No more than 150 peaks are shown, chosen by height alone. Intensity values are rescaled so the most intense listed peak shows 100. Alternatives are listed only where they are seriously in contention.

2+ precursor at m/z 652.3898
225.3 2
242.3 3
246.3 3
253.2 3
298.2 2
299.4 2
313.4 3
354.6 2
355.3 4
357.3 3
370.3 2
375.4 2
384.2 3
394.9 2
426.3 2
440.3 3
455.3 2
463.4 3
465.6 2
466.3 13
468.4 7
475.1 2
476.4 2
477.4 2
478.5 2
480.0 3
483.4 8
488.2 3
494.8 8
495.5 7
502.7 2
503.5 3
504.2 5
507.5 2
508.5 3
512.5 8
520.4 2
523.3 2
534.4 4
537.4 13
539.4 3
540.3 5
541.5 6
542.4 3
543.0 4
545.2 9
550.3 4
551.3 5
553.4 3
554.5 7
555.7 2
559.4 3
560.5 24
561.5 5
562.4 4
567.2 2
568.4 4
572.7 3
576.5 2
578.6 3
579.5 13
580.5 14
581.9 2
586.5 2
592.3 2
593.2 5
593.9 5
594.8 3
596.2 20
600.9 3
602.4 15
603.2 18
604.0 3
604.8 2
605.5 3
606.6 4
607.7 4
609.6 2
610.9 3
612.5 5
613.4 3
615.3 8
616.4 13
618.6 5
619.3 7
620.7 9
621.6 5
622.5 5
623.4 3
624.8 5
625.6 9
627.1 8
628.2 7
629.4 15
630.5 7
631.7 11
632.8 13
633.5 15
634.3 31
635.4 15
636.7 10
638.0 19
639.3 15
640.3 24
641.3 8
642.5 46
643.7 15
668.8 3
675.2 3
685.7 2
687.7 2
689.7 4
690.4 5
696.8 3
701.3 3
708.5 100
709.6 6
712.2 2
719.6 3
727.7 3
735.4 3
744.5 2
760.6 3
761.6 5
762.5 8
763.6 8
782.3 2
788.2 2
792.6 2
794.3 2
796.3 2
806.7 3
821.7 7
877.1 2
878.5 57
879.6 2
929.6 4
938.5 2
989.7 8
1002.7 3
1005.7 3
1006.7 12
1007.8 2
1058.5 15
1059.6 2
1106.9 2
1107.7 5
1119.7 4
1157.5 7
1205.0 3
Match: IALQGIPVHEVK
Chance of being right: 0.99
Formula: C60H102N16O16
Calculated mass: 1302.7660 Da
Share of listed intensity explained: 29%
Backbone bonds with an ion: 8 of 11
Protein's organism: Saccharomyces cerevisiae
Ion assignments: 246.3 -> y2, 426.3 -> b4, 466.3 -> b5-NH3, 483.4 -> b5, 560.5 -> y10^2, 579.5 -> b11^2 or b6-NH3, 596.2 -> b6 or y11^2, 690.4 -> y6-H2O, 708.5 -> y6, 709.6 -> y6 M+1, 792.6 -> b8, 878.5 -> y8, 879.6 -> y8 M+1, 929.6 -> b9, 1006.7 -> y9, 1007.8 -> y9 M+1, 1058.5 -> b10, 1059.6 -> b10 M+1, 1119.7 -> y10

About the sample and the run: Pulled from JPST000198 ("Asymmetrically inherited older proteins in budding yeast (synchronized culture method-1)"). The sample originates from Saccharomyces cerevisiae. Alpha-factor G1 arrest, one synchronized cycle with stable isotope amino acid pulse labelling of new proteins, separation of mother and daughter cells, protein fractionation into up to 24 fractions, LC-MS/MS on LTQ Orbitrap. The protein sample was treated with trypsin for digestion. The instrument in this experiment was LTQ Orbitrap. Fragments were measured at unit resolution, so match them within 0.5 m/z.